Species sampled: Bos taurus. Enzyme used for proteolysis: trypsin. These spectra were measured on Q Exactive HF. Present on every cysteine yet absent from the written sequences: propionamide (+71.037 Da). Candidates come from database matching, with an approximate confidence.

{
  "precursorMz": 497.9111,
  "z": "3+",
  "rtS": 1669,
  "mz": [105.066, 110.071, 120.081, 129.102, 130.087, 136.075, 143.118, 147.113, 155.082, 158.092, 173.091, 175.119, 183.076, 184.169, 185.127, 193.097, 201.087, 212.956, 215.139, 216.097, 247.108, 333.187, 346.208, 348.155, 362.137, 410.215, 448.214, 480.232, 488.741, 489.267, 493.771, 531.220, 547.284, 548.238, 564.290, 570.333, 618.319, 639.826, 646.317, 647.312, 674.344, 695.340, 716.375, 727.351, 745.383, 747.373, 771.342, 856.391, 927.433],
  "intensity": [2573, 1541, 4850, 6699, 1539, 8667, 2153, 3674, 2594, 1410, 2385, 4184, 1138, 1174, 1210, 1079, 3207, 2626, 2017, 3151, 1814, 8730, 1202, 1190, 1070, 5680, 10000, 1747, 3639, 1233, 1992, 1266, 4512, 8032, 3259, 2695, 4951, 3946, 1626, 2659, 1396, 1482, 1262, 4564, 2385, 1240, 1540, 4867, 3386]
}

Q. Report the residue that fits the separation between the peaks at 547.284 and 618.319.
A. Between the peaks lies a gap of 71.035, matching alanine (A), for which the residue mass is 71.037.

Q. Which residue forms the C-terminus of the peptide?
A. R, arginine.

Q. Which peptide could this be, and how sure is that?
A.
1. EAARPGYEAVDGTR	very high

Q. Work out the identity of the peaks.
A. y(1) (175.119) | y(3) (333.187) | y(4) (448.214) | y(5) (547.284) | y(6) (618.319) | y(12)++ (646.317) | b(2) (201.087) | y(1)-NH3 (158.092) | y(4)-NH3++ (216.097) | b(2)-H2O (183.076) | b(4)-H2O (410.215) | b(6)-H2O (564.290) | b(7)-H2O (727.351) | b(8)-H2O (856.391) | b(9)-H2O (927.433) | a(2) (173.091) | internal-PG (155.082) | immonium Y (136.075)

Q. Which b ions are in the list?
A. b2.

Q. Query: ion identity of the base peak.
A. The ion y(4) gives the peak at m/z 448.214; it corresponds to the last 4 residues (DGTR), charge 1+.